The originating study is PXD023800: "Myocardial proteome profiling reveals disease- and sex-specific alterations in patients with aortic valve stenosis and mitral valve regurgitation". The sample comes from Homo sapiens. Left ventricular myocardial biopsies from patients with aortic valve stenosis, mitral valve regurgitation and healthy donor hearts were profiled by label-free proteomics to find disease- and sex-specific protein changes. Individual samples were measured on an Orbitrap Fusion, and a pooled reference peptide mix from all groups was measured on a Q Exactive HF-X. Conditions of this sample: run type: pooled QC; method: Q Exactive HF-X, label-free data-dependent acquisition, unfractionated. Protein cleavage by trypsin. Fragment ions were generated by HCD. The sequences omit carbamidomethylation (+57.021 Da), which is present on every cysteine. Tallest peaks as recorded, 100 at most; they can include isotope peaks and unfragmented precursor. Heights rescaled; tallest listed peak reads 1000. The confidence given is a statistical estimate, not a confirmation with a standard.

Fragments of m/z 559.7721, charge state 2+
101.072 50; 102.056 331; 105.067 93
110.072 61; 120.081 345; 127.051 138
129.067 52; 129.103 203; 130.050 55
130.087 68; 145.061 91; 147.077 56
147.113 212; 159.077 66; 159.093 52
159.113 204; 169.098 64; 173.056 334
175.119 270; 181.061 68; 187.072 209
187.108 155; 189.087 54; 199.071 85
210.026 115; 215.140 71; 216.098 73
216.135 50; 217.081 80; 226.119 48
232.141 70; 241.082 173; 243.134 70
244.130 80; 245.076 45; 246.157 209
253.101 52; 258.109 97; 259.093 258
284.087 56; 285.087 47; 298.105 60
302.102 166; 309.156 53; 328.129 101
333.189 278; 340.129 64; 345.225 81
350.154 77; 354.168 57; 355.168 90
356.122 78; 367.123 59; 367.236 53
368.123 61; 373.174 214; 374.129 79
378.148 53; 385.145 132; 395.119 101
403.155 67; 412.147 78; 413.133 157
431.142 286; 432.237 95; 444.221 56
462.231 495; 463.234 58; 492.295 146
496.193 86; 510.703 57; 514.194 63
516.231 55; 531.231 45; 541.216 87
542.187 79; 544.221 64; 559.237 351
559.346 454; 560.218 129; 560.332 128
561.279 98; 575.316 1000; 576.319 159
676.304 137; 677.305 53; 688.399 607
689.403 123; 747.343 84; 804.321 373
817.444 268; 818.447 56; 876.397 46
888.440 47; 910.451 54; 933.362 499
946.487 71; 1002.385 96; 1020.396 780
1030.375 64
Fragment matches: 175.119 = y1 +R, 232.141 = y2 +G, 333.189 = y3 +T, 462.231 = y4 +E, 575.316 = y5 +I, 688.399 = y6 +I, 817.444 = y7 +E, 946.487 = y8 +E, 173.056 = b2 +GD, 302.102 = b3 +E, 431.142 = b4 +E, 544.221 = b5 +I, 444.221 = y4-H2O, 284.087 = b3-H2O, 413.133 = b4-H2O, 145.061 = a2, 516.231 = a5, 102.056 = imm E, 463.234 = y4 isotope, 576.319 = y5 isotope, 689.403 = y6 isotope, 818.447 = y7 isotope
Peptide: GDEEIIETGR (confidence 99%)
Elemental formula: C45H75N13O20
Calculated mass: 1117.5251 Da
Error: +4.0 ppm
Explained intensity: 35%
From protein: Titin (TTN, Q8WZ42)
Position in protein: 13425-13434
Organism: Homo sapiens
Order not shown by the fragments: G1-D2